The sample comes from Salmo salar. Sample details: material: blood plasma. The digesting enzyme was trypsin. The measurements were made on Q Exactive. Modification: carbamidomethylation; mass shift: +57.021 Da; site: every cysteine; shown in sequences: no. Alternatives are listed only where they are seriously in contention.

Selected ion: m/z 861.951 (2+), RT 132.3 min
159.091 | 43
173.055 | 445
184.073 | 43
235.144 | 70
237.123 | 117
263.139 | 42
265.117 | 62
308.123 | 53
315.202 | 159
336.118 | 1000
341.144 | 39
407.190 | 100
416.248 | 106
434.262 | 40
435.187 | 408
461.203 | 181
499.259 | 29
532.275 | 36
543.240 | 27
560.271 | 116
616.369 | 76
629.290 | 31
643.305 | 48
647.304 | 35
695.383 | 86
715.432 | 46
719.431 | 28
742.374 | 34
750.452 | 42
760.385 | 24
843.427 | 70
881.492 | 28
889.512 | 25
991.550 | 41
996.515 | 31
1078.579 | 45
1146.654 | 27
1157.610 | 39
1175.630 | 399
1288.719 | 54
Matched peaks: 315.202: y3+ +PAK, 416.248: y4+ +T, 616.369: y6+ +SL, 715.432: y7+ +V, 991.550: y9+ +FE, 1078.579: y10+ +S, 1175.630: y11+ +P, 1288.719: y12+ +L, 173.055: b1+ +(carb)-E, 336.118: b2+ +Y, 435.187: b3+ +V, 1157.610: y11-H2O+, 308.123: a2+, 407.190: a3+, 235.144: int. YV-CO, 263.139: int. YV, 461.203: int. PSFE, 560.271: int. PSFEV, 647.304: int. PSFEVS
Interpretation: (carb)-EYVLPSFEVSLTPAK - 90%
Modified residues: carbamylation on the N-terminus
Theoretical neutral mass: 1721.8876 Da
Bond coverage: 10 of 14
Order not fixed by the main ion series: F7-E8, S10-L11, P13-K15